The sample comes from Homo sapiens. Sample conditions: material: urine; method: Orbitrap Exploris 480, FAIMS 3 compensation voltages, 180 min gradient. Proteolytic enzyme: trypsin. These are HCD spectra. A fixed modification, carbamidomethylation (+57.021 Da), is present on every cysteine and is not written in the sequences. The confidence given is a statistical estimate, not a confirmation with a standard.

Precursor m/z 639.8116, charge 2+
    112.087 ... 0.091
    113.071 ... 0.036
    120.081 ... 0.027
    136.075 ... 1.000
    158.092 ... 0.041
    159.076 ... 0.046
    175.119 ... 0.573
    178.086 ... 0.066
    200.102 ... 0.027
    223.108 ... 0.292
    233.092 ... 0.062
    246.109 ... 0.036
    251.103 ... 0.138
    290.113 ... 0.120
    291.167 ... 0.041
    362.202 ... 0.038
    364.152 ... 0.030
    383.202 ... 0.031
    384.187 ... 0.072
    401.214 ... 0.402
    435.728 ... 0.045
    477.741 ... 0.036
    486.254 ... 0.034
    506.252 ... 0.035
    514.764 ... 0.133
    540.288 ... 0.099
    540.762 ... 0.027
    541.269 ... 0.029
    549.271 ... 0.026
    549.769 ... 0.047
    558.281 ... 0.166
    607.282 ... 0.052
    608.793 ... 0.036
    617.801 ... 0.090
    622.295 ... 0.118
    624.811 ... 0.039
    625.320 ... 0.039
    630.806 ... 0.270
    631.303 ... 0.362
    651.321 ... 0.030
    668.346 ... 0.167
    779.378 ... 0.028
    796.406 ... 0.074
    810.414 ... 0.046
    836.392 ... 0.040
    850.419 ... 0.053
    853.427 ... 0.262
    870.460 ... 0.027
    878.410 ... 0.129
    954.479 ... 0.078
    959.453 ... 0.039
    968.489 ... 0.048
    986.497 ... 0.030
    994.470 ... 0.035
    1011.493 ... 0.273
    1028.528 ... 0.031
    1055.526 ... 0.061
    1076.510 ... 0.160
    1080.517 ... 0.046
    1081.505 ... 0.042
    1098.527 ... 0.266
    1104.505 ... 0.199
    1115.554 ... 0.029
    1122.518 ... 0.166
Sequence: YSGTGQQRPER (confidence 99%)
Chemical formula: C52H83N19O19 | Monoisotopic mass: 1277.6113 Da | Mass error: -2.0 ppm | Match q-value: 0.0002 | From protein: Collagen alpha-1(VI) chain (COL6A1, P12109) | Taxon: Homo sapiens | Precursor neutral mass: 1277.609 Da | Peptide ends: one end was not made by the enzyme | Residues the ladder does not order: G5-R8, P9-E10
Annotation:
- immonium R-NH3, 112.087
- immonium Y, 136.075
- y1-NH3, 158.092
- internal GT, 159.076
- y1, 175.119
- a2, 223.108
- b2-H2O, 233.092
- internal SGT, 246.109
- b2, 251.103
- b3-H2O, 290.113
- y3-H2O, 383.202
- y3-NH3, 384.187
- y3, 401.214
- y7^2, 435.728
- y8-NH3^2, 477.741
- y8^2, 486.254
- y9-NH3^2, 506.252
- y9^2, 514.764
- y4-NH3, 540.288
- y10-H2O^2, 549.271
- y10-NH3^2, 549.769
- y10^2, 558.281
- parent-H2O^2, 630.806
- parent-NH3^2, 631.303
- y5-NH3, 668.346
- y6-NH3, 796.406
- a8, 850.419
- y7-NH3, 853.427
- y7, 870.460
- b8, 878.410
- y8-NH3, 954.479
- y9-NH3, 1011.493
- y9, 1028.528
- a10, 1076.510
- y10-NH3, 1098.527
- b10, 1104.505
- y10, 1115.554